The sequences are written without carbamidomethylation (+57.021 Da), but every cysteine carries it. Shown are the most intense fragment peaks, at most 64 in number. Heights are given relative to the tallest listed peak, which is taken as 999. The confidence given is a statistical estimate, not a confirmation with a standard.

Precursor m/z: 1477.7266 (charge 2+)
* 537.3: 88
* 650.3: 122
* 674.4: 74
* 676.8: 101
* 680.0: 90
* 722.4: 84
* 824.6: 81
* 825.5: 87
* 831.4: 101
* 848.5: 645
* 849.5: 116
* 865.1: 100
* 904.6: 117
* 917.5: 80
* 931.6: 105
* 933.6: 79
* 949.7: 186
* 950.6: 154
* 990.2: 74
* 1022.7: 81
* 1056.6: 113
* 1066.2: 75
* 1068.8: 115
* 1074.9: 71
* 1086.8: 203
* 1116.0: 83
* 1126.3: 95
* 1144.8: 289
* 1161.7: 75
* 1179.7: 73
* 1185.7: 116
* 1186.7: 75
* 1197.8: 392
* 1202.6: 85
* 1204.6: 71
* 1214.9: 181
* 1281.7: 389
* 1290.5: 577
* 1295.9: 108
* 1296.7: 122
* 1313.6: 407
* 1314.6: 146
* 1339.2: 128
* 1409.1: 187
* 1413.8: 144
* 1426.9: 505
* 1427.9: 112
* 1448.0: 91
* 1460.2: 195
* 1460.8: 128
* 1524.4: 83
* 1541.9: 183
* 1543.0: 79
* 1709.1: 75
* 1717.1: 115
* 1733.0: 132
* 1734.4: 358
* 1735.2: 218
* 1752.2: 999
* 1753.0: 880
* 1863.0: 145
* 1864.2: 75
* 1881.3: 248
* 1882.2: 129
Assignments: 537.3 is y4+, 848.5 is y7+, 949.7 is y8+, 1086.8 is y9+, 1214.9 is y10+, 1313.6 is y11+, 1426.9 is y12+, 1541.9 is y13+, 1752.2 is y15+, 1881.3 is y16+, 1022.7 is y17++, 1066.2 is y18++, 1116.0 is y19++, 1290.5 is y22++, 824.6 is b7+, 1074.9 is b9+, 1413.8 is b12+, 931.6 is y8-H2O+, 1197.8 is y10-NH3+, 1296.7 is y11-NH3+, 1863.0 is y16-H2O+, 1056.6 is b9-H2O+, 1185.7 is b10-H2O+, 650.3 is y5+ or b5-H2O+, 849.5 is y7+ isotope, 1186.7 is b10-H2O+ isotope, 1314.6 is y11+ isotope, 1427.9 is y12+ isotope, 1543.0 is y13+ isotope, 1753.0 is y15+ isotope, 1882.2 is y16+ isotope
Best hit: FLDEYGVSYEPIDIVQHTPTINEFK - 99%
Modified residues: none; Intensity explained: 64%; Backbone bonds with an ion: 14 of 24; Protein: Uncharacterized protein (NWMN_0775, A0A0H3KF92); Species: Staphylococcus aureus

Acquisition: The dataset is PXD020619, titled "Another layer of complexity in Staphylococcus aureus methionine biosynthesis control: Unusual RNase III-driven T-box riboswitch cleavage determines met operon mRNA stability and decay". The specimen is from Staphylococcus aureus subsp. aureus str. Newman. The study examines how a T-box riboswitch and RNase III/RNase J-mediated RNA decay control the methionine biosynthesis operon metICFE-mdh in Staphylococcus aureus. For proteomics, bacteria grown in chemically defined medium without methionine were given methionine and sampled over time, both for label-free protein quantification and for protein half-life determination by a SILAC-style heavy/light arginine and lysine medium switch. Recorded for this sample: strain: Newman; material: cells; medium: chemically defined medium without methionine; treatment: methionine addition after methionine deprivation; dose: 10 mM methionine. The digestion used trypsin. The fragment scans are low resolution (about ±0.5 m/z).